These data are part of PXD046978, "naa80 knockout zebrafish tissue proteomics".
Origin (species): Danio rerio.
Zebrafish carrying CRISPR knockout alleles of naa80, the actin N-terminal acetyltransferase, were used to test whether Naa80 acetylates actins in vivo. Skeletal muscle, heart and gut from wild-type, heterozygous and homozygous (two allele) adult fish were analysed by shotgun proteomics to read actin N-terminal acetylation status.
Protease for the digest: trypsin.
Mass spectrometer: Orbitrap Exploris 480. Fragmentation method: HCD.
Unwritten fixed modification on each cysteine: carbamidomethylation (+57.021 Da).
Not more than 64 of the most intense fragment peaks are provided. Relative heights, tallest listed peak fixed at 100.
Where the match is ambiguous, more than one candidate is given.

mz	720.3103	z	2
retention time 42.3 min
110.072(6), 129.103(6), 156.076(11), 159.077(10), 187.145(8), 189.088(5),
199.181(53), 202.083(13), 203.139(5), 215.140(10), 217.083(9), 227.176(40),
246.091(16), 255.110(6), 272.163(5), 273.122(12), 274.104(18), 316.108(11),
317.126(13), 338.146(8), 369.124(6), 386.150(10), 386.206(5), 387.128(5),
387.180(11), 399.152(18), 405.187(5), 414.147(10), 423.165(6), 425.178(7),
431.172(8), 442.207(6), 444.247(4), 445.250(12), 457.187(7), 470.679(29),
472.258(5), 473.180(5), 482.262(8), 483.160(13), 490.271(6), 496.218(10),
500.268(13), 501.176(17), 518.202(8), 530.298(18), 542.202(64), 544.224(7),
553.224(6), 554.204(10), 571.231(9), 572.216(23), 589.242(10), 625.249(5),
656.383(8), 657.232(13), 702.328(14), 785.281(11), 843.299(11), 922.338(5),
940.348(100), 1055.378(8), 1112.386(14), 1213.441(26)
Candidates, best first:
- ILTGDPGEDPECH (prob. 99%)
Molecular formula: C59H90N16O24S
Error: +1.8 ppm
Bond coverage: 9 of 12
Protein: Importin-7 (ipo7, Q6NYN3)
Location: 725-737
Order not shown by the fragments: G7-E8, P10-E11
Assigned peaks:
110.072(6) [H immonium], 129.103(6) [?], 156.076(11) [y1], 159.077(10) [int(TG)], 187.145(8) [int(LT-CO)], 189.088(5) [?],
199.181(53) [a2], 202.083(13) [?], 203.139(5) [?], 215.140(10) [int(LT)], 217.083(9) [?], 227.176(40) [b2],
246.091(16) [?], 255.110(6) [?], 272.163(5) [int(LTG)], 273.122(12) [?], 274.104(18) [int(TGD)], 316.108(11) [y2],
317.126(13) [?], 338.146(8) [?], 369.124(6) [?], 386.150(10) [?], 386.206(5) [?], 387.128(5) [?],
387.180(11) [?], 399.152(18) [int(DPGE)], 405.187(5) [?], 414.147(10) [?], 423.165(6) [?], 425.178(7) [?],
431.172(8) [?], 442.207(6) [?], 444.247(4) [?], 445.250(12) [?], 457.187(7) [?], 470.679(29) [y8^2],
472.258(5) [?], 473.180(5) [?], 482.262(8) [b5-H2O], 483.160(13) [?], 490.271(6) [?], 496.218(10) [?],
500.268(13) [b5], 501.176(17) [?], 518.202(8) [?], 530.298(18) [?], 542.202(64) [y4], 544.224(7) [?],
553.224(6) [?], 554.204(10) [?], 571.231(9) [?], 572.216(23) [?], 589.242(10) [?], 625.249(5) [int(PGEDPE)],
656.383(8) [?], 657.232(13) [y5], 702.328(14) [?], 785.281(11) [?], 843.299(11) [y7], 922.338(5) [y8-H2O],
940.348(100) [y8], 1055.378(8) [y9], 1112.386(14) [y10], 1213.441(26) [y11]